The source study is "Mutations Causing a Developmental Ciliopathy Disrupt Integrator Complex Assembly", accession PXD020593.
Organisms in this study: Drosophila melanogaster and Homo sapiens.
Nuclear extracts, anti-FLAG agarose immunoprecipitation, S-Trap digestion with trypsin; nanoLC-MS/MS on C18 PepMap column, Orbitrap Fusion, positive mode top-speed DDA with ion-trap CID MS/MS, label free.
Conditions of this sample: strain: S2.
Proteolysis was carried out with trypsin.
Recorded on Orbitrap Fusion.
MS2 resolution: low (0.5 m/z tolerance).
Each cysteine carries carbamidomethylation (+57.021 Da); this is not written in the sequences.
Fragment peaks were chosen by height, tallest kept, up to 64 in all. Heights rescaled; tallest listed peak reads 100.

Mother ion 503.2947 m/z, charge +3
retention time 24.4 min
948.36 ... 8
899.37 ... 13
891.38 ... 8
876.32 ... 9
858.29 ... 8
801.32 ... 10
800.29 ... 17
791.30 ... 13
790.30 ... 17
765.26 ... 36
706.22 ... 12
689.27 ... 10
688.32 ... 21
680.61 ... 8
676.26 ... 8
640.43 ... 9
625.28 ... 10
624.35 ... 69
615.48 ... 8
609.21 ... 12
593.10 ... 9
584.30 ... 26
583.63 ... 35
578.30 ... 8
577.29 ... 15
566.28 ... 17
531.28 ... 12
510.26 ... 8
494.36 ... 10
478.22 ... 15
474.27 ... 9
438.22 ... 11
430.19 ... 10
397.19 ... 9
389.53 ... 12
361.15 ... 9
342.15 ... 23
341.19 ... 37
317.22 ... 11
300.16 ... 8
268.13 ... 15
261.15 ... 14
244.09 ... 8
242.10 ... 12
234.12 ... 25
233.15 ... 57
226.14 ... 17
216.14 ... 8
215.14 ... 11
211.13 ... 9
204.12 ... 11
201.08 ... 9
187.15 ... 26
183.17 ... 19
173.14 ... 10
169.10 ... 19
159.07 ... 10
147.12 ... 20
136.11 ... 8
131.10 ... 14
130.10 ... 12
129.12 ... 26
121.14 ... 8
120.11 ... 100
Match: MPLPAVVSFPKPPK (near certain)
Modifications: none
Molecular formula: C73H118N16O16S
Calculated mass: 1506.8632 Da
Precursor error: -0.6 ppm
Explained intensity: 33%
Cleavages seen: 7 of 13
Source protein: Metastasis-associated protein MTA3 (MTA1-like, A0A0B4KG70)
Position in protein: 689-702
Neutral mass: 1506.862 Da
Residues the ladder does not order: M1-P2, P4-A5, V6-F9, P10-K11
Assignments:
  120.11 imm(F)
  624.35 b12-H2O++ or b12-NH3++
  341.19 y3+
  583.63 y11++
  129.12 y1-H2O+
  147.12 y1+
  566.28 y5+
  226.14 y2-H2O+
  201.08 a2+
  640.43 y12++
  510.26 b5+
  244.09 y2+